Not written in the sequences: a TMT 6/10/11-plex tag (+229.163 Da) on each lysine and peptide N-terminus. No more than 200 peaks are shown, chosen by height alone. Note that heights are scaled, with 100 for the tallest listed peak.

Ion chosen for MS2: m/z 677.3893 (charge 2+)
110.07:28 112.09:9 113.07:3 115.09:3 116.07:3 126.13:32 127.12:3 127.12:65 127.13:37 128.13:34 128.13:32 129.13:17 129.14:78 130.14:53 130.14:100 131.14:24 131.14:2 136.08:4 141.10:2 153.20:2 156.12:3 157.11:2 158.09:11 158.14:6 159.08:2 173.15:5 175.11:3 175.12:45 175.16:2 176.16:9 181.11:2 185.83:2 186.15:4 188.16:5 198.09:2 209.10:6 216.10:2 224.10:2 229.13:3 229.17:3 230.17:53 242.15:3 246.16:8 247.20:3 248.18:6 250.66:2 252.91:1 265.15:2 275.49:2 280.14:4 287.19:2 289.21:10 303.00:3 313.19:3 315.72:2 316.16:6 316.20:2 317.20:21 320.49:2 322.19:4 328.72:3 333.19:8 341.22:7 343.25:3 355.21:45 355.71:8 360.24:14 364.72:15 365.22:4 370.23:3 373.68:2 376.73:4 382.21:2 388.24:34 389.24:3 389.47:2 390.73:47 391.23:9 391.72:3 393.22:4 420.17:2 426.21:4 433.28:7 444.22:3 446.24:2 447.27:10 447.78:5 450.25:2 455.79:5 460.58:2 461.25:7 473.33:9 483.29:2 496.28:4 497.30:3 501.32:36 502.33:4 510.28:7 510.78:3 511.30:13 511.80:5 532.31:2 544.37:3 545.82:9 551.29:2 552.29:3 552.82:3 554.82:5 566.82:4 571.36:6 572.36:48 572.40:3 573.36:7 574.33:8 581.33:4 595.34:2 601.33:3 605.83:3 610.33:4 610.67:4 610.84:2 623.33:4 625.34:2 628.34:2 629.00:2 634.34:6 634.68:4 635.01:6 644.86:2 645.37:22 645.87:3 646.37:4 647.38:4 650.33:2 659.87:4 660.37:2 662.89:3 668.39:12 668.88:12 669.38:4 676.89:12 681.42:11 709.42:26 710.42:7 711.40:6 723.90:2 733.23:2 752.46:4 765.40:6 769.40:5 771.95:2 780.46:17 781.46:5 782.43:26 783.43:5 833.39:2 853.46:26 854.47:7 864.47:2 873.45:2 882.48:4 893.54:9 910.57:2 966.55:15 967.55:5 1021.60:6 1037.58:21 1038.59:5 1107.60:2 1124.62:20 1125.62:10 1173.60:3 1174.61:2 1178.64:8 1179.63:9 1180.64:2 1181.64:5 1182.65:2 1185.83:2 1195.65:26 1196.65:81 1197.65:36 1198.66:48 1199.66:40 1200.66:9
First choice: SALAHALQSAR 0.99
Monoisotopic mass: 1352.7727 Da
Intensity explained: 69%
Cleavages seen: 10 of 10
Residues whose order the peaks leave open: none
Annotation: H immonium 110.07 | R-NH3 immonium 112.09 | reporter 126.13 | reporter 127.12 | reporter 127.12 | reporter 127.13 | reporter 128.13 | reporter 128.13 | reporter 129.13 | reporter 129.14 | reporter 130.14 | reporter 130.14 | reporter 131.14 | reporter 131.14 | y_1-H2O 157.11 | y_1-NH3 158.09 | int(SA) 159.08 | y_1 175.12 | int(AH-CO) 181.11 | int(QS-H2O) 198.09 | int(AH) 209.10 | int(QS) 216.10 | y_2-NH3 229.13 | cleaved tag 230.17 | int(LQ) 242.15 | y_2 246.16 | int(AHA) 280.14 | a_1 289.21 | int(ALQ) 313.19 | y_3-NH3 316.16 | b_1 317.20 | int(LAH) 322.19 | y_3 333.19 | b_5++ 355.21 | b_5++ isotope 355.71 | a_2 360.24 | b_2-H2O 370.23 | b_2 388.24 | b_2 isotope 389.24 | b_6++ 390.73 | b_6++ isotope 391.23 | y_7++ 391.72 | int(ALAH) 393.22 | y_4-NH3 444.22 | b_7++ 447.27 | b_7++ isotope 447.78 | int(HALQ) 450.25 | y_4 461.25 | a_3 473.33 | b_3 501.32 | b_3 isotope 502.33 | b_8++ 511.30 | b_8++ isotope 511.80 | a_4 544.37 | b_9-H2O++ 545.82 | b_9++ 554.82 | b_4 572.36 | b_4 isotope 573.36 | y_5 574.33 | b_10-H2O++ 581.33 | y_6-NH3 628.34 | y_6 645.37 | y_6 isotope 646.37 | prec-H2O++ 668.39 | prec-NH3++ 668.88 | prec-NH3++ isotope 669.38 | a_5 681.42 | b_5 709.42 | b_5 isotope 710.42 | a_6 752.46 | y_7-NH3 765.40 | b_6 780.46 | b_6 isotope 781.46 | y_7 782.43 | y_7 isotope 783.43 | y_8 853.46 | y_8 isotope 854.47 | b_7 893.54 | y_9 966.55 | y_9 isotope 967.55 | b_8 1021.60 | y_10 1037.58 | y_10 isotope 1038.59

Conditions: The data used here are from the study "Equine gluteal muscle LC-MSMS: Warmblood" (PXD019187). Source organism: Equus caballus. Experimental condition: strain: Warmblood; material: gluteus medius muscle; mixed groups: myofibrillar myopathy and control horses in one TMT10 set; extract: RIPA buffer protein extract, tryptic peptides. Digested with trypsin. Mass spectrometer: Q Exactive HF.